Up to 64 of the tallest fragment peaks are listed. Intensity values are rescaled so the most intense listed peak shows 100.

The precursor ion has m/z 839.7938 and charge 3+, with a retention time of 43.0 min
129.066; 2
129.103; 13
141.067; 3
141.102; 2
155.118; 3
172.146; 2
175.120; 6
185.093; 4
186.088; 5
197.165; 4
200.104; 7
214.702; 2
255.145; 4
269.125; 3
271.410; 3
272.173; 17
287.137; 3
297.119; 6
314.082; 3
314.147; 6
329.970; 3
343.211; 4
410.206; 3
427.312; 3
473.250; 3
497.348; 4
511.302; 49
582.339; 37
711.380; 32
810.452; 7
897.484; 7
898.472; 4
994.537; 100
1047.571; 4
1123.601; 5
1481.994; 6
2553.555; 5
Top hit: KILAAQGQLSAQGGAQPSVEAPAAPR isolated at M+1 [90%]
PTMs: none | Bonds covered: 10 of 25 | Taxon: Homo sapiens | Measured neutral mass: 2516.360 Da (M+1 peak)
Marked peaks: 129.07 int(GA), 175.12 y1, 185.09 int(PS), 186.09 int(QG), 200.10 int(AQ), 255.15 y2-17, 269.13 int(SAQ-18), 272.17 y2, 287.14 int(SAQ), 314.15 int(QGQ), 343.21 y3, 497.35 b5, 511.30 y5, 582.34 y6, 711.38 y7, 810.45 y8, 897.48 y9, 994.54 y10

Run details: Source species: Homo sapiens. The digest was prepared with trypsin. Fragmentation: HCD.